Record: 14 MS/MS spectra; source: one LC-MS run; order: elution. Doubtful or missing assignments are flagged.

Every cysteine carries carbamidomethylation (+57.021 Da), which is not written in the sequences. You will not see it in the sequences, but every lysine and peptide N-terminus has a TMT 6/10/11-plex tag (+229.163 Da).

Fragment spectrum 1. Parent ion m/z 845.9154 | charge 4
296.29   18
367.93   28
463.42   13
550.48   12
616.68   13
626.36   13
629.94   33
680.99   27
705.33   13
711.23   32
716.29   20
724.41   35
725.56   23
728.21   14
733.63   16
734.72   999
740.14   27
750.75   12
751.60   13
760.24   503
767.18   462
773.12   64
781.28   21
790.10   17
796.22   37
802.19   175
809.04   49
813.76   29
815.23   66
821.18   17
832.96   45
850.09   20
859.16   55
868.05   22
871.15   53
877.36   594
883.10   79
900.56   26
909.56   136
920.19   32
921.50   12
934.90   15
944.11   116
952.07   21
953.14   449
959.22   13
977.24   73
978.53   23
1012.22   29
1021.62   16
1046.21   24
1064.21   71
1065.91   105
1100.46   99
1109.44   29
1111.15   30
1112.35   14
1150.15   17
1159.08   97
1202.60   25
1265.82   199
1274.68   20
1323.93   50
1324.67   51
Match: EDKSPSEESAPTTSPESVSGSVPSSGSSGR
P(correct): 0.99
Mass error: +1.7 ppm
Bonds covered: 10 of 29
Precursor neutral mass: 3379.632 Da
Ion assignments: b9++ = 724.41; b10++ = 760.24; y9-H2O = 815.23; b13++ = 909.56; y10 = 920.19; b14-H2O++ = 944.11; b14++ = 953.14; y11 = 977.24; y12-H2O = 1046.21; y12 = 1064.21; b16++ = 1065.91; b17-H2O++ = 1100.46; b17++ = 1109.44; b18++ = 1159.08; b19++ = 1202.60; b21-H2O++ or b21-NH3++ = 1265.82; b22++ = 1323.93

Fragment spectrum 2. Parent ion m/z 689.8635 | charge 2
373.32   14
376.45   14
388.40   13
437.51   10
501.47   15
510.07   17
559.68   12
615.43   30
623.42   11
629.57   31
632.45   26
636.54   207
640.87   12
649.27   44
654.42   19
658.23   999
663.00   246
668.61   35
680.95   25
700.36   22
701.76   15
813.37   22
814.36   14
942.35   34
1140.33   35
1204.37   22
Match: SALQALEM(+15.99)DR
P(correct): 0.90
Mass error: -0.0 ppm
Bonds covered: 5 of 9
Precursor neutral mass: 1377.712 Da
Ion assignments: b4 = 629.57; precursor-H2O++ = 680.95; b5 = 700.36; b6 = 813.37; b6 iso1 = 814.36; b7 = 942.35; b9 = 1204.37

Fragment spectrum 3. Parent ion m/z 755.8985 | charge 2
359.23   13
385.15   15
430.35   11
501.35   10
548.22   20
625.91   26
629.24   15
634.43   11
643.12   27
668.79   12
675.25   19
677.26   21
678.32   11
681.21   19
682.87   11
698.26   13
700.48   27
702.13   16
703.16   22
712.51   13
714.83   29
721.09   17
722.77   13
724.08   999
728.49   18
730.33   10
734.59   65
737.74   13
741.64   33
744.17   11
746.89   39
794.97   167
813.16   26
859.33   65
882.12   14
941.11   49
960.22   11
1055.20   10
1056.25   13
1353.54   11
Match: EAAQAIFASM(+15.99)AR
P(correct): 0.90
Mass error: +0.8 ppm
Bonds covered: 2 of 11
Precursor neutral mass: 1509.782 Da
Ion assignments: b5 = 700.48; precursor-H2O++ = 746.89; b6 = 813.16

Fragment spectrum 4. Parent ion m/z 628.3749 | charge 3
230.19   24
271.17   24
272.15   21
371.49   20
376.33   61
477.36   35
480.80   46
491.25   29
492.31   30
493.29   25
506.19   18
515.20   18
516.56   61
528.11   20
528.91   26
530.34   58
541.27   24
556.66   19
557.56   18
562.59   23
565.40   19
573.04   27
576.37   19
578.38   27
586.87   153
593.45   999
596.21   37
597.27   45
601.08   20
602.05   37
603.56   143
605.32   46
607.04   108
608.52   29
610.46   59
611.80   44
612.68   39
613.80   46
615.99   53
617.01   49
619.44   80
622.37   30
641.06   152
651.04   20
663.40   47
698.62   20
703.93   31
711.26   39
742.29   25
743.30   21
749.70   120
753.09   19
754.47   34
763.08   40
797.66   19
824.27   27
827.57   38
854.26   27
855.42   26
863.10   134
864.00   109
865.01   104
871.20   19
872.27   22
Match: EEDKVLAYTK
P(correct): 0.99
Mass error: +0.5 ppm
Bonds covered: 6 of 9
Precursor neutral mass: 1882.103 Da
Ion assignments: y1 = 376.33; y2 = 477.36; b6++ = 586.87; b3 = 603.56; y7++ = 641.06; y8++ = 698.62; y9++ = 763.08

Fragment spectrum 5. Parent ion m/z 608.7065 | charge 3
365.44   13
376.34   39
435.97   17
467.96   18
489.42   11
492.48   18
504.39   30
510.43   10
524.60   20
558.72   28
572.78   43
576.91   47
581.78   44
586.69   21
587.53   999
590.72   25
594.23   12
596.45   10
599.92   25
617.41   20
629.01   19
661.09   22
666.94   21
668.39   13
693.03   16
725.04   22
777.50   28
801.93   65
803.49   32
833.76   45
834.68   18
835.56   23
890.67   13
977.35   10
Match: KM(+15.99)ISLCLQK
P(correct): 0.99
Mass error: -0.3 ppm
Bonds covered: 4 of 8
Precursor neutral mass: 1823.098 Da
Ion assignments: y1 = 376.34; y2 = 504.39; b1 = 587.53; b7++ = 661.09; b8++ = 725.04; y4 = 777.50

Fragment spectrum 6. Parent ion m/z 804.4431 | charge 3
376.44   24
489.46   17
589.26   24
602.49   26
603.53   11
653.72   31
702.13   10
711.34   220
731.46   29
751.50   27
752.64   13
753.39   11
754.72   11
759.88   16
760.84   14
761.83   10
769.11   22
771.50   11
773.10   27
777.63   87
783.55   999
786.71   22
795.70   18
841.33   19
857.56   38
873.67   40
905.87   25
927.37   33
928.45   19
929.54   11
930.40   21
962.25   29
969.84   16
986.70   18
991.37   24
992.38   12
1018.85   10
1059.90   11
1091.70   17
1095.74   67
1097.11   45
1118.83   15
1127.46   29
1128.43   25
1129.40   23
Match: NSCVKEEDM(+15.99)LELLK
P(correct): 0.99
Mass error: +0.8 ppm
Bonds covered: 5 of 13
Precursor neutral mass: 2410.307 Da
Ion assignments: y1 = 376.44; y3 = 602.49; y3 iso1 = 603.53; b8++ = 711.34; y4 = 731.46; b12++ = 962.25

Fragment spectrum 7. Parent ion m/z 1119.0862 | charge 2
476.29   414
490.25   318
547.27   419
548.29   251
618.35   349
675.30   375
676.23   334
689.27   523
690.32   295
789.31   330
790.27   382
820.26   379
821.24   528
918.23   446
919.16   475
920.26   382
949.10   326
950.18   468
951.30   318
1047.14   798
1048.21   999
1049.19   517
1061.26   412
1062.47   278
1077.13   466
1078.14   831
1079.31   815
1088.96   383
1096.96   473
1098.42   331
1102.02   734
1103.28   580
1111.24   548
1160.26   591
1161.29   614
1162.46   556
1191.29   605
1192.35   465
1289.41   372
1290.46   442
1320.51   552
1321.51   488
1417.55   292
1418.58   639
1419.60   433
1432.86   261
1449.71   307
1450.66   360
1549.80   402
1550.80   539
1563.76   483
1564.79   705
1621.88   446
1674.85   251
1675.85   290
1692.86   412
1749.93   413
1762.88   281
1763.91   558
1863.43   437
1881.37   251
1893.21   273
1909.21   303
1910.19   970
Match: VFAQNEEIQEMAQNK
P(correct): 0.99
Mass error: +0.7 ppm
Bonds covered: 12 of 14
Precursor neutral mass: 2236.158 Da
Ion assignments: b2 = 476.29; y2 = 490.25; b3 = 547.27; y3 = 618.35; b4 = 675.30; y4 = 689.27; y4 iso1 = 690.32; b5 = 789.31; y5 = 820.26; b6 = 918.23; y6 = 949.10; b7 = 1047.14; y7 = 1077.13; b8 = 1160.26; b10 = 1417.55

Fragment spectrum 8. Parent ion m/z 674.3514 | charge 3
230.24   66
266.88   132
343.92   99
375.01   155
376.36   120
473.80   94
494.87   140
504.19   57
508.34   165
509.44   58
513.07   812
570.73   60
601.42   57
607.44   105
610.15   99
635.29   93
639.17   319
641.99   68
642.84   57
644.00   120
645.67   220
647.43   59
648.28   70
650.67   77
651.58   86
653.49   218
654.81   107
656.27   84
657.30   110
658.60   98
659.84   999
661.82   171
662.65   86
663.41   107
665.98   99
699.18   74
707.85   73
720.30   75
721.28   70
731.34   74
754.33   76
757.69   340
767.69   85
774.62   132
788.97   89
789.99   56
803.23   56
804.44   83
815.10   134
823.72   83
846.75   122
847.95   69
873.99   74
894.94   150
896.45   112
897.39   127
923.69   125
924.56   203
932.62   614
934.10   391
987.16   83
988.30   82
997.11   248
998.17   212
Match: YDVFQDFESEKR
P(correct): 0.99
Mass error: +0.8 ppm
Bonds covered: 6 of 11
Precursor neutral mass: 2020.032 Da
Ion assignments: y2++ = 266.88; b2 = 508.34; b2 iso1 = 509.44; y6++ = 513.07; b3 = 607.44; y9++ = 707.85; b4 = 754.33; y10++ = 757.69; y11++ = 815.10

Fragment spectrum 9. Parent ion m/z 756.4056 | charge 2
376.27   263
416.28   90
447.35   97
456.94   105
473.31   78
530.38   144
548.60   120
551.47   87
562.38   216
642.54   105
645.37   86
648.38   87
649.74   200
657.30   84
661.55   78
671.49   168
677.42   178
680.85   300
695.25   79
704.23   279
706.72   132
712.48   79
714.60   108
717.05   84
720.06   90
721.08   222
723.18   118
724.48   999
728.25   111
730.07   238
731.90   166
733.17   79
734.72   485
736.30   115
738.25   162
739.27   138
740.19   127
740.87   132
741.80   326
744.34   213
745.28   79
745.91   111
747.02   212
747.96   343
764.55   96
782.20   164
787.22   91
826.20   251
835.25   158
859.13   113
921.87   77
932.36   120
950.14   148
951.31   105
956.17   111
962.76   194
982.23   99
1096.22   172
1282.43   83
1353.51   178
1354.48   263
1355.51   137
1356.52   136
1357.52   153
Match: GENFSWWK
P(correct): 0.99
Mass error: -0.5 ppm
Bonds covered: 5 of 7
Precursor neutral mass: 1510.797 Da
Ion assignments: y1 = 376.27; b2 = 416.28; b3 = 530.38; y2 = 562.38; b4 = 677.42; y4 = 835.25; b6-H2O = 932.36

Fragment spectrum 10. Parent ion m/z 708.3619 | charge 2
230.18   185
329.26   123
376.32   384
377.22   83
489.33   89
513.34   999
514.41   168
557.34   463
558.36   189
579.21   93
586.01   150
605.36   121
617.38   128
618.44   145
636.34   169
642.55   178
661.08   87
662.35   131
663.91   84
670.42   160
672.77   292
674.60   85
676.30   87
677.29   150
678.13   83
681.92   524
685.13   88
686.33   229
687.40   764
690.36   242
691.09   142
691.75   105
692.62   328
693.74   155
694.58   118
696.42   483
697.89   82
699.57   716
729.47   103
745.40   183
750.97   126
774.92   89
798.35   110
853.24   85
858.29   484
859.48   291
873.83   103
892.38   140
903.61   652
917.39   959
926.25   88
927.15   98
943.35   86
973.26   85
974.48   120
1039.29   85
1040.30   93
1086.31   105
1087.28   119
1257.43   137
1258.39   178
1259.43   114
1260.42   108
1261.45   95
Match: VLDHAM(+15.99)EAER
P(correct): 0.90
Mass error: +1.1 ppm
Bonds covered: 3 of 9
Precursor neutral mass: 1414.709 Da
Ion assignments: b1 = 329.26; b3 = 557.34; b3 iso1 = 558.36; b4-H2O = 676.30; precursor-H2O++ = 699.57; y8 = 974.48

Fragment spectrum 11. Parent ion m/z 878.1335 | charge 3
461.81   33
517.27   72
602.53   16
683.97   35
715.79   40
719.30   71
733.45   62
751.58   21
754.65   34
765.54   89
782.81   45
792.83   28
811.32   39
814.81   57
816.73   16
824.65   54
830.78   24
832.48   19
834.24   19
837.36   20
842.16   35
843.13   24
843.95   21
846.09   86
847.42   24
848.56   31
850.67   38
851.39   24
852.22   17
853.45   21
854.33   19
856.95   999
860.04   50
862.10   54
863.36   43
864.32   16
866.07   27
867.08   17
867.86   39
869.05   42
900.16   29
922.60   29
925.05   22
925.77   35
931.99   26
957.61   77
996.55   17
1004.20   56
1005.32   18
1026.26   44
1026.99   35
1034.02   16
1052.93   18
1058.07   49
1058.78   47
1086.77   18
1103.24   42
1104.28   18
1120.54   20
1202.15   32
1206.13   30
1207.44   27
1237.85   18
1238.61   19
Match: YATKPM(+15.99)TYVVGIDSDGWVR
P(correct): 0.99
Mass error: +0.5 ppm
Bonds covered: 5 of 18
Precursor neutral mass: 2631.379 Da
Ion assignments: y4 = 517.27; y6 = 719.30; b9++ = 765.54; b10++ = 814.81; b4 = 922.60; b13++ = 957.61; y9 = 1004.20; y9 iso1 = 1005.32

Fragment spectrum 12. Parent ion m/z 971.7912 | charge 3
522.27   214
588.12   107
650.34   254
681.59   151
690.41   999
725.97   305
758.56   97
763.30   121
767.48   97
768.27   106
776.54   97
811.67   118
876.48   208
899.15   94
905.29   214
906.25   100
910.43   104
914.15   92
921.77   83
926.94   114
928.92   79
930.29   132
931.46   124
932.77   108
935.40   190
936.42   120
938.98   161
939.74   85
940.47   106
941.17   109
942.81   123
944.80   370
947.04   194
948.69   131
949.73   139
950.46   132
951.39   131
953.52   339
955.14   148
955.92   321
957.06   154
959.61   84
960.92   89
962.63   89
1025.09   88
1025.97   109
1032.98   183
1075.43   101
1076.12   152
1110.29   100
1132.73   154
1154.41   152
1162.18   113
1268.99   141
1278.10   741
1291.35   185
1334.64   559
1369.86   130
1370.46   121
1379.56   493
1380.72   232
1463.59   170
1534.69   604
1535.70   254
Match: AASESTEQEEGDAPQEDFIQYIAR
P(correct): 0.99
Mass error: +0.1 ppm
Bonds covered: 15 of 23
Precursor neutral mass: 2912.352 Da
Ion assignments: y4 = 522.27; b4 = 588.12; y5 = 650.34; y11++ = 690.41; y12++ = 725.97; y6 = 763.30; y14++ = 811.67; y15++ = 876.48; b7 = 905.29; b7 iso1 = 906.25; y7 = 910.43; y16++ = 941.17; b16++ = 944.80; b18++ = 1076.12; b19++ = 1132.73; y9 = 1154.41; b21-H2O++ = 1268.99; b21++ = 1278.10; b10 = 1291.35; b22++ = 1334.64; y11 = 1379.56; y11 iso1 = 1380.72; b12 = 1463.59; b13 = 1534.69; b13 iso1 = 1535.70

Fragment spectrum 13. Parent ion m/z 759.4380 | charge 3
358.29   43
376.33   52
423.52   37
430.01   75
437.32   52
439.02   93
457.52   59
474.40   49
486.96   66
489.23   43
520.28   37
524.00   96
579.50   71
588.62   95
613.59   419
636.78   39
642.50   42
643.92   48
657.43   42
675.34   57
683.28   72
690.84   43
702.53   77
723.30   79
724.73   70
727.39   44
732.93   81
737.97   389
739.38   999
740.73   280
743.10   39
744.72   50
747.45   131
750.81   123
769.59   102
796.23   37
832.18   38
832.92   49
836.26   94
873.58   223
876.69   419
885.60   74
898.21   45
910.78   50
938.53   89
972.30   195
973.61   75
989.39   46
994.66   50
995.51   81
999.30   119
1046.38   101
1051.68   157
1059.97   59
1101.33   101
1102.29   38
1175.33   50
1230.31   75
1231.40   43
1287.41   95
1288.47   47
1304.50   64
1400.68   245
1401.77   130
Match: LNRQQTMELGHHILK
P(correct): 0.30
Lower-ranked matches: QEEKEQIKSLNSR, 0.10; other, 0.60
Precursor neutral mass: 2275.292 Da
Ion assignments (first sequence): y1 = 376.33; y5++ or b2-H2O = 439.02; y2 = 489.23; y7++ = 524.00; y8++ = 588.62; b3 = 613.59; b4-H2O = 723.30; y4 = 739.38; b11++ = 769.59; y5 = 876.69; y7 = 1046.38; b7 = 1101.33; b7 iso1 = 1102.29; b10 = 1400.68; b10 iso1 = 1401.77

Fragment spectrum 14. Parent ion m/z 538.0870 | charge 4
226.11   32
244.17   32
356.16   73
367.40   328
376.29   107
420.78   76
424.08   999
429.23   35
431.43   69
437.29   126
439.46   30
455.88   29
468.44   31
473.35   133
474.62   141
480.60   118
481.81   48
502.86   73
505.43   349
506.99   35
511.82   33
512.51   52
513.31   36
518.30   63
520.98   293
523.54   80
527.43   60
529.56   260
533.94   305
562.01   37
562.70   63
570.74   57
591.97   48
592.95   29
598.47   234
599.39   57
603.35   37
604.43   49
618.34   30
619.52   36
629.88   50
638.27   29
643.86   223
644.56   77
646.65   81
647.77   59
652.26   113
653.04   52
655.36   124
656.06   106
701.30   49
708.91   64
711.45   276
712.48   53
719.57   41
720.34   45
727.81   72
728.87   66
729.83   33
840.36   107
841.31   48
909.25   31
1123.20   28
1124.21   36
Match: LALALENEGYIKK
P(correct): 0.99
Mass error: +2.9 ppm
Bonds covered: 7 of 12
Precursor neutral mass: 2148.319 Da
Ion assignments: y2++ = 367.40; y1 = 376.29; b6++ = 420.78; y3++ = 424.08; y7+++ = 437.29; y8+++ = 480.60; y4++ = 505.43; b3 = 527.43; b4 or y6++ = 598.47; y7-H2O++ = 646.65; b10++ = 652.26; y7++ = 655.36; b11++ = 708.91; b5 = 711.45; b5 iso1 = 712.48; b6 = 840.36; b6 iso1 = 841.31

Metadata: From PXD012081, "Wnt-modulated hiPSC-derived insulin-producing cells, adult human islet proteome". The analysed material came from Homo sapiens. Cells and islets lysed, FASP digestion, TMT 11-plex labelling, offline basic pH reversed-phase fractionation into 12 fractions; nanoLC (Accucore C18, 2.5 h gradient) on Orbitrap Fusion with multi-notch SPS-MS3 quantification. Recorded for this sample: run type: fraction series; material: hiPSC-derived pancreatic endocrine cells and adult pancreatic islets (mixed in TMT pool); extract: basic pH reversed-phase peptide fraction. The digest was prepared with trypsin. The fragmentation method was CID, and the measurements were made on Orbitrap Fusion. Fragment tolerance: 0.5 m/z.